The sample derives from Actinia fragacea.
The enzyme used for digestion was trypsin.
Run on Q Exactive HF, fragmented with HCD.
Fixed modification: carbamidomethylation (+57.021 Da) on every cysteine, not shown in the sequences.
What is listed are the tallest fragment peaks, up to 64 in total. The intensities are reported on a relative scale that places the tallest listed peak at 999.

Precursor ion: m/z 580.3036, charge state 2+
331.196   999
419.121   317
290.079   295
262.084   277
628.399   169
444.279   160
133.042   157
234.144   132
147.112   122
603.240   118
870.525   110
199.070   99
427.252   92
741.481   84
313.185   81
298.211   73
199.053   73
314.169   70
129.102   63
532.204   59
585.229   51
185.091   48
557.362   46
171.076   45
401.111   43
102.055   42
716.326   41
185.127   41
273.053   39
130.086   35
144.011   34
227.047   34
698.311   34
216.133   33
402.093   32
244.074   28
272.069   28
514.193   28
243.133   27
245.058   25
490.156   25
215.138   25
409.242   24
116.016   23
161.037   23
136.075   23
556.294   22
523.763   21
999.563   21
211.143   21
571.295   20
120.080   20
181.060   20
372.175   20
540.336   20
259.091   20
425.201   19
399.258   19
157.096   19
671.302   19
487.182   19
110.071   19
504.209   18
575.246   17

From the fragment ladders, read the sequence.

With a charge of 2+, the precursor at m/z 580.3036 amounts to 1158.593 Da as a neutral molecule.

y ladder as read from the C-terminus, with water plus a proton (19.018) as the base:
y1 147.112: +128.094 = K
y2 234.144: +87.032 = S
y3 331.196: +97.052 = P
y4 444.279: +113.083 = L/I
y5 557.362: +113.083 = L/I
y6 628.399: +71.037 = A
y7 741.481: +113.082 = L/I
y8 870.525: +129.044 = E
y9 999.563: +129.038 = E
Spacing between the final y ion and MH+: 160.04 = C(+57.02)

b ions, from the N-terminus, starting at a proton (1.007):
b2 290.079: +289.072 = a gap (could be C(+57.02) + E, in either order)
b3 419.121: +129.042 = E
b4 532.204: +113.083 = L/I
b5 603.240: +71.036 = A
b6 716.326: +113.086 = L/I

The matching peptide is CEEIAIIPSK; 1158.595 Da is its calculated mass. Telling L from I takes more than these masses.

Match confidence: confident, 99%
Marked peaks:
147.112,y1
234.144,y2
331.196,y3
444.279,y4
557.362,y5
628.399,y6
741.481,y7
870.525,y8
999.563,y9
290.079,b2
419.121,b3
532.204,b4
603.240,b5
716.326,b6
129.102,y1-H2O
130.086,y1-NH3
216.133,y2-H2O
313.185,y3-H2O
314.169,y3-NH3
427.252,y4-NH3
540.336,y5-NH3
272.069,b2-H2O
401.111,b3-H2O
514.193,b4-H2O
585.229,b5-H2O
698.311,b6-H2O
133.042,a1
262.084,a2
504.209,a4
575.246,a5
571.295,precursor-H2O++
157.096,internal PS-CO
185.091,internal PS
185.127,internal IA
211.143,internal IP
215.138,internal EI-CO
243.133,internal EI
259.091,internal EE
298.211,internal IAI
372.175,internal EEI
102.055,imm. E